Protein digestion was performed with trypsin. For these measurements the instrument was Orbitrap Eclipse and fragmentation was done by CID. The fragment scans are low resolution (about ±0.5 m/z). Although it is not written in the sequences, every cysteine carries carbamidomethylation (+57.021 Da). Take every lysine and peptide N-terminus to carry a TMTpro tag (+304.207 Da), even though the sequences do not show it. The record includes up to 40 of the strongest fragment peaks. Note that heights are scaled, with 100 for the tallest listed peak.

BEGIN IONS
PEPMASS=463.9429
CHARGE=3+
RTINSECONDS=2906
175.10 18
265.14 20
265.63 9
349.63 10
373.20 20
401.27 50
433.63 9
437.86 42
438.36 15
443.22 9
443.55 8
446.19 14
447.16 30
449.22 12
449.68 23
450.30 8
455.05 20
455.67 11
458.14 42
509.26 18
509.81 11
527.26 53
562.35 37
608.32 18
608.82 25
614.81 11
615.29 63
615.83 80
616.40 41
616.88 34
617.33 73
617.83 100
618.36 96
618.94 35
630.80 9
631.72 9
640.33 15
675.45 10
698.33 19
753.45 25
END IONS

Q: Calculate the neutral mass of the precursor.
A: It comes to 1388.807 Da, via (m/z − 1.00728) × 3.

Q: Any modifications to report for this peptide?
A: No reportable modification.

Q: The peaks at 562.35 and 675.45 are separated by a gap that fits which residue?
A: Taking the difference yields 113.10, in agreement with leucine or isoleucine (L/I), residue mass 113.08.

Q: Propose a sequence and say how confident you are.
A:
- SLGLGERPTR: 0.99

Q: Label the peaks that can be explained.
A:
175.10: y1
265.14: y4^2
373.20: y3
443.22: y8^2
458.14: precursor-H2O^3
509.26: b7^2
562.35: b3
608.82: b9^2
675.45: b4

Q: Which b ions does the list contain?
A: b3, b4, b7 and b9.

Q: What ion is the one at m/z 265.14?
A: The m/z 265.14 peak is y4^2, meaning the last 4 residues (RPTR), charge 2+.

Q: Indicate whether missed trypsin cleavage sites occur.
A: No site was missed.

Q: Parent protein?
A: Putative L-lactate dehydrogenase, Fe-S oxidoreductase subunit YkgE (KY5_0796, A0A291Q2X1), residues 151 to 160.